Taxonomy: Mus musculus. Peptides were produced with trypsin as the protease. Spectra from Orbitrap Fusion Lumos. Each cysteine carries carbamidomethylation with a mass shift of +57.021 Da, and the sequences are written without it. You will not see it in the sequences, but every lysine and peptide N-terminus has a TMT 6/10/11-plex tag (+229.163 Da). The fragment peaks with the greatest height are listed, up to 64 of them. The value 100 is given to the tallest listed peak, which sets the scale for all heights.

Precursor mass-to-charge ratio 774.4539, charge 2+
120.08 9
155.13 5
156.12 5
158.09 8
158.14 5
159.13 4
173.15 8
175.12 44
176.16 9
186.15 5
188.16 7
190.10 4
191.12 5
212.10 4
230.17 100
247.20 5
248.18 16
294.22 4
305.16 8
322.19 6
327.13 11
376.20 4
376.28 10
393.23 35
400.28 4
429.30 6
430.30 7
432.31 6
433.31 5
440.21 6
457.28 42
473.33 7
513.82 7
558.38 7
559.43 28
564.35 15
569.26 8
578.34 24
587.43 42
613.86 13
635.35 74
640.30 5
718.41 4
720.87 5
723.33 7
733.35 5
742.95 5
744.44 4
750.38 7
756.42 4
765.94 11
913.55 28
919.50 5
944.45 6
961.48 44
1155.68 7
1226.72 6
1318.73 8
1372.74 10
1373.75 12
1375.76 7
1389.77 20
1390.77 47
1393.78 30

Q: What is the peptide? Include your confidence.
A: KPNDLEAFR
ID confidence: 99%

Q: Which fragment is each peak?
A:
- 120.08: imm. F
- 158.09: y1-NH3
- 175.12: y1
- 212.10: internal PN
- 230.17: intact tag
- 305.16: y2-NH3
- 322.19: y2
- 327.13: internal PND
- 376.20: y3-NH3
- 393.23: y3
- 440.21: internal PNDL
- 457.28: b4^2
- 513.82: b5^2
- 559.43: a1
- 569.26: internal PNDLE
- 578.34: b6^2
- 587.43: b1
- 613.86: b7^2
- 635.35: y5
- 640.30: internal PNDLEA
- 733.35: y6-NH3
- 750.38: y6
- 765.94: parent-NH3^2
- 913.55: b4
- 944.45: y8-NH3
- 961.48: y8
- 1155.68: b6
- 1226.72: b7

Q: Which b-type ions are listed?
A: b1, b4, b5, b6 and b7.

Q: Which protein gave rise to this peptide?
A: Leucine-rich repeat LGI family member 3 (Lgi3, Q8K406), residues 328 to 336.